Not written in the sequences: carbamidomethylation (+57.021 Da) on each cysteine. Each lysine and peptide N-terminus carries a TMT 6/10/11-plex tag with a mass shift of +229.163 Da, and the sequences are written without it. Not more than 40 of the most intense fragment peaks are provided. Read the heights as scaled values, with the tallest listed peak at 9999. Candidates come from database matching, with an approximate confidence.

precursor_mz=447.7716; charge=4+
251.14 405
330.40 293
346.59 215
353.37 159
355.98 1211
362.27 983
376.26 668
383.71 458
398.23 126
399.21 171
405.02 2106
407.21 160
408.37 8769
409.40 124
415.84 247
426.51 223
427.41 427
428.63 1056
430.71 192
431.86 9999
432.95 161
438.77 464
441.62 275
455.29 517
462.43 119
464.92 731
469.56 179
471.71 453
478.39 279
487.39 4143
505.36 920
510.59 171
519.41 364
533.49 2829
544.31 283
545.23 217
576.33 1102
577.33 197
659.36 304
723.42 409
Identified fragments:
y1 +K: 376.26
y2 +E: 505.36
y3 +A: 576.33
y4++ +M[Oxidation]: 362.27
y6++ +LH: 487.39
b3++ +IKD: 408.37
b4++ +L: 464.92
b5++ +H: 533.49
b5+++: 355.98
b6+++ +M[Oxidation]: 405.02
b7+++ +A: 428.63
y3 isotope: 577.33
Proposed sequence: IKDLHM[Oxidation]AEK, probability 99%
Chemical formula: C71[13C]12H141N16[15N]3O21S
Mass error: -0.6 ppm
Matched intensity: 59%
Protein: Golgin subfamily A member 4 (GOLGA4, Q13439)
Location: 333-341
Organism: Homo sapiens
Stretches of unproven order: I1-D3

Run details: The material is from Homo sapiens. Sample details: fraction: 17. The digestion used trypsin. Acquisition details: instrument Orbitrap Fusion Lumos, fragmentation CID. Fragment m/z values are accurate only to about 0.5.